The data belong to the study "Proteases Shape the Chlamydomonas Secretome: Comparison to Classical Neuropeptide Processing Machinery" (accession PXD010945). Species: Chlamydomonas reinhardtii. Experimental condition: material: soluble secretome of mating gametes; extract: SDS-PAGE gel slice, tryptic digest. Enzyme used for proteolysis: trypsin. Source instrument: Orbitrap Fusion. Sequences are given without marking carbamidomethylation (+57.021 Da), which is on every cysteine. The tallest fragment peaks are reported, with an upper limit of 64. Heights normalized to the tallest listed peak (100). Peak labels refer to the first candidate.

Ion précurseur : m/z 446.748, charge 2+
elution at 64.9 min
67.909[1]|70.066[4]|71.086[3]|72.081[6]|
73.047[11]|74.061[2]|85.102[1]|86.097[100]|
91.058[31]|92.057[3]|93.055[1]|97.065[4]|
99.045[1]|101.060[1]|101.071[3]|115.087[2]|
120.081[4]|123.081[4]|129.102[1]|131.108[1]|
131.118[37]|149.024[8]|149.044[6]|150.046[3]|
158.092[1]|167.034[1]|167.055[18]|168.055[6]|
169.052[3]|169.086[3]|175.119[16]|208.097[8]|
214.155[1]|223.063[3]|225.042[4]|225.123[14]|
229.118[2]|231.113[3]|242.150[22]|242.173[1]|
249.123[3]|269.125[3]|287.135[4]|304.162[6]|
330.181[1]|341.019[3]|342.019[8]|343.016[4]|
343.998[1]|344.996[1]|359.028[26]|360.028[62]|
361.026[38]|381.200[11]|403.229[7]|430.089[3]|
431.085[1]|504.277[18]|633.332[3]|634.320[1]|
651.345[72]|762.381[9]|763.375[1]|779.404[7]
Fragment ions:
ion	m/z
y1	175.119
y2	304.162
y3	403.229
y4	504.277
y5	651.345
y6	779.404
b2	242.150
y1-17	158.092
y2-17	287.135
y5-18	633.332
y5-17	634.320
y6-17	762.381
y6-18^2	381.200
b2-17	225.123
a2	214.155
int. VE	229.118
int. FT-18	231.113
int. FT	249.123
immonium V	72.081
immonium T	74.061
immonium L/I	86.097
immonium Q	101.071
immonium F	120.081
Peptide: LQFTVER
Confidence in the match: 0.99
Molecular formula: C40H65N11O12 | Matched intensity: 49% | Species: Chlamydomonas reinhardtii | Measured neutral mass: 891.481 Da